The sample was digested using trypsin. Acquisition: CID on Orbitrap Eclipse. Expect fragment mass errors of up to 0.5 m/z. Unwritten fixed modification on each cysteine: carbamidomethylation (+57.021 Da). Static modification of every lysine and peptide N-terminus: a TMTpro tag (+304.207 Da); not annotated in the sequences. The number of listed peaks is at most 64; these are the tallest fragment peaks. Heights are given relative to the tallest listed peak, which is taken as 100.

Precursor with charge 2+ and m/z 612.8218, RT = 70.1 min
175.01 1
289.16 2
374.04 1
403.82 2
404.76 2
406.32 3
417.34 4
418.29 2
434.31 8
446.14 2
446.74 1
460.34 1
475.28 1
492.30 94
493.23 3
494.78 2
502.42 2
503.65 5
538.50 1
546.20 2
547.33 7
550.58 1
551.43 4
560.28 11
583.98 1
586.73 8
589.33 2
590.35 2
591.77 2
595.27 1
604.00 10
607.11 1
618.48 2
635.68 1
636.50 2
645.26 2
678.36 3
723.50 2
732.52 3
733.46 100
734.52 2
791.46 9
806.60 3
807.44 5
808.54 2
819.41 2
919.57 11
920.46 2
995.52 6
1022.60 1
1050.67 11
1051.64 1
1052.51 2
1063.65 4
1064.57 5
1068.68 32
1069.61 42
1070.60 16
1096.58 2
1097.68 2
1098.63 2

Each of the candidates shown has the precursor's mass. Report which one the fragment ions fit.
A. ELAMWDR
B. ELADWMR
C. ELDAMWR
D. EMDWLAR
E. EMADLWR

B fits best. Matched fragment ions of the b and y series: 8 for A, 11 for B, 8 for C, 4 for D and 6 for E.

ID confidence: near certain, 99%
Identified fragments:
  289.16 y2-NH3
  406.32 a1
  434.31 b1
  492.30 y3
  493.23 y3+i
  547.33 b2
  604.00 parent-H2O²⁺
  678.36 y5
  733.46 b4
  734.52 b4+i
  791.46 y6
  919.57 b5
  920.46 b5+i
  1050.67 b6
  1051.64 b6+i